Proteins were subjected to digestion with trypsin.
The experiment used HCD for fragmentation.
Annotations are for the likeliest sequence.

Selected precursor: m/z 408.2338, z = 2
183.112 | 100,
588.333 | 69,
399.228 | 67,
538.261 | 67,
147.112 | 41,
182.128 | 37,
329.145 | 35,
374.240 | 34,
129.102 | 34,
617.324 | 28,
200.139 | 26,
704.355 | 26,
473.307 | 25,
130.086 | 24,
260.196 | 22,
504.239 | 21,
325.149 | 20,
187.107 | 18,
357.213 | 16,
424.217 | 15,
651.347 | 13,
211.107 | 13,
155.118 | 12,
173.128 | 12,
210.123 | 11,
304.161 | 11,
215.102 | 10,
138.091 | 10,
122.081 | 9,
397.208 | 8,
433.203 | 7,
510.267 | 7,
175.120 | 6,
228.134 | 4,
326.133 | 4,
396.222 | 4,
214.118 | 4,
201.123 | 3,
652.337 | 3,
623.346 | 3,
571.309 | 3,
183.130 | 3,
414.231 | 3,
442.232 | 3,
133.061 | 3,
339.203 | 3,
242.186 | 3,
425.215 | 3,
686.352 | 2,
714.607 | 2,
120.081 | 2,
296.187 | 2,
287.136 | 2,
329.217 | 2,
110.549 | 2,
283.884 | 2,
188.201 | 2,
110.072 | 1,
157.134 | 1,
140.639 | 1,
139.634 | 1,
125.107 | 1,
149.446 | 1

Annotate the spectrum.
129.102 (y1-H2O); 130.086 (y1-NH3); 147.112 (y1); 187.107 (int. VD-CO); 200.139 (a2); 210.123 (b2-H2O); 211.107 (b2-NH3); 214.118 (int. VN); 215.102 (int. VD); 228.134 (b2); 242.186 (y2-H2O); 260.196 (y2); 325.149 (b3-H2O); 326.133 (b3-NH3); 329.145 (int. DVN); 357.213 (y3-NH3); 374.240 (y3); 399.228 (precursor-H2O(2+)); 414.231 (a4); 424.217 (b4-H2O); 442.232 (b4); 473.307 (y4); 538.261 (b5-H2O); 571.309 (y5-NH3); 588.333 (y5); 651.347 (b6-H2O)

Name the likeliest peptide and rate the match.
1) QVDVNIK | 99%

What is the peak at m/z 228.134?
The signal at m/z 228.134 corresponds to b2, namely the first 2 residues (QV), charge 1+.

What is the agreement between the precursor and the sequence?
Referenced to the computed m/z of 408.2347, the error is -2.2 ppm.

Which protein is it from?
UBX domain-containing protein 2A (UBXN2A, P68543), residues 60 to 66.